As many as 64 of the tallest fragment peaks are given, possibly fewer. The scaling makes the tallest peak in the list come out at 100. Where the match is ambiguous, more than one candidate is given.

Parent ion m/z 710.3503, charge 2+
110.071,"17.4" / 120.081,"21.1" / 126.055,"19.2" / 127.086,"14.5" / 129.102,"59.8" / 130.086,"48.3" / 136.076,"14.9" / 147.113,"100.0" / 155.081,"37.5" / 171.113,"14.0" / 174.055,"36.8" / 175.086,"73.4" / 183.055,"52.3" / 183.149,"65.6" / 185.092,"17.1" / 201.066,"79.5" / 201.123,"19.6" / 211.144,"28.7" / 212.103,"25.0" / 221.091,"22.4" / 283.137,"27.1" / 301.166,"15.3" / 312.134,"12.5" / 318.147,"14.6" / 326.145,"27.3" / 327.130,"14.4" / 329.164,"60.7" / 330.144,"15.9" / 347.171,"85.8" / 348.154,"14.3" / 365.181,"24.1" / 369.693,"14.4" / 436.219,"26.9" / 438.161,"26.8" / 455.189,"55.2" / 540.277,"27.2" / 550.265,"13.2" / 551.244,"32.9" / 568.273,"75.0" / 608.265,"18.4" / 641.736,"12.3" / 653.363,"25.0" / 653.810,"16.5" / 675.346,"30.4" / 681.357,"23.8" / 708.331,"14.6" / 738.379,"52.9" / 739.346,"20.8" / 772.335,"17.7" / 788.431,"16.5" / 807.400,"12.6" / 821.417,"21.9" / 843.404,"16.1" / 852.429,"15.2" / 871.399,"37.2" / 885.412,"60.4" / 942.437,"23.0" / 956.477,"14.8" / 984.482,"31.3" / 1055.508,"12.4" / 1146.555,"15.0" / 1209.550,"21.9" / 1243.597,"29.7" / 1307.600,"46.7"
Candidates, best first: {"LPGGNEIGM(ox)VAW(diox)K": "probable"}
PTMs: oxidation on M9 and dioxidation on W12; Molecular formula: C62H98N16O20S; Theoretical neutral mass: 1418.6864 Da; Precursor error: -0.2 ppm; Residues whose order the peaks leave open: G3-E6
Assignments: {"y1": 147.113, "y2": 365.181, "y3": 436.219, "y6": 739.346, "y7": 852.429, "y11": 1209.550, "y12++": 653.810, "b2": 211.144, "b6": 568.273, "b7": 681.357, "b8": 738.379, "b9": 885.412, "b10": 984.482, "b11": 1055.508, "y1-H2O": 129.102, "y1-NH3": 130.086, "y2-H2O": 347.171, "y2-NH3": 348.154, "y6-CH4SO": 675.346, "y7-CH4SO": 788.431, "b6-H2O": 550.265, "b6-NH3": 551.244, "b9-CH4SO": 821.417, "a2": 183.149, "a6": 540.277, "a7": 653.363, "int(PGG)": 212.103, "int(IGM(ox))": 318.147, "int(PGGN)": 326.145, "int(PGGNE)": 455.189}

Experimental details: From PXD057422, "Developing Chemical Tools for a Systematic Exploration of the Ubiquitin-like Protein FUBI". Taxonomy: Homo sapiens. Sample conditions: strain: HEK293T; material: cell lysate pulldown; extract: neutravidin affinity pulldown. Digestion of the proteins employed trypsin. Instrument used: Orbitrap Exploris 480. The peak lists were processed by MaxQuant, which moves fragments of known charge to their 1+ m/z.